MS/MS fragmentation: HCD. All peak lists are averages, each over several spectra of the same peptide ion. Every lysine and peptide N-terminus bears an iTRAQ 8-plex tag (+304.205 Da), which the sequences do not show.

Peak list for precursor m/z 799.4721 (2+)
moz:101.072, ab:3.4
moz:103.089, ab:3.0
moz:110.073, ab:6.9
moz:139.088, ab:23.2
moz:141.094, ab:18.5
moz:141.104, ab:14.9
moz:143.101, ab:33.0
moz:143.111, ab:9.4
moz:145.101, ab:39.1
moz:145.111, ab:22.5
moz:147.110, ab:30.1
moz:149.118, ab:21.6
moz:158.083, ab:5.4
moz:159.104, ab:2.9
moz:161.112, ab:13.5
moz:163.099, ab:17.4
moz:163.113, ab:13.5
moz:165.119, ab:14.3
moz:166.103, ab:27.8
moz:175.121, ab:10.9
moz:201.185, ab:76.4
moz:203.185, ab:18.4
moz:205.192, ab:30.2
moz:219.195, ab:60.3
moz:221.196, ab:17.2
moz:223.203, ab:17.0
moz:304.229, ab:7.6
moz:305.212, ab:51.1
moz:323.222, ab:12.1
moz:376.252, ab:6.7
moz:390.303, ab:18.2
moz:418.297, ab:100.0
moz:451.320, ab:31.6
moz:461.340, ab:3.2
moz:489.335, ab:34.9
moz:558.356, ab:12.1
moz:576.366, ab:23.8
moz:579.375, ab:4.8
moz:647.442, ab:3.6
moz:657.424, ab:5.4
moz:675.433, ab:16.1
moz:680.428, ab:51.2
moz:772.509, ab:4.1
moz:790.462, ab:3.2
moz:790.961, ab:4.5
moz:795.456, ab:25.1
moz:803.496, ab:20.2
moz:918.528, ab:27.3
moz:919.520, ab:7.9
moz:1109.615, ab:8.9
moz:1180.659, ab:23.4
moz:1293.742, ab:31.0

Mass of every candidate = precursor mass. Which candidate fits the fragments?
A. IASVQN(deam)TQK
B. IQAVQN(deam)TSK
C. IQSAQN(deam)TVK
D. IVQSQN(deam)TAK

A = IASVQN(deam)TQK. Matching the b and y ions to the spectrum gives 12 for A, 3 for B, 3 for C and 3 for D.

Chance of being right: 99%
Peak identities: 101.072 immonium Q, 305.212 whole tag, 390.303 a1, 418.297 b1, 451.320 y1, 461.340 a2, 489.335 b2, 558.356 b3-H2O, 576.366 b3, 579.375 y2, 647.442 a4, 657.424 b4-H2O, 675.433 b4, 680.428 y3, 790.462 prec-H2O++, 790.961 prec-NH3++, 795.456 y4, 803.496 b5, 918.528 b6, 919.520 b6 13C, 1109.615 y7, 1180.659 y8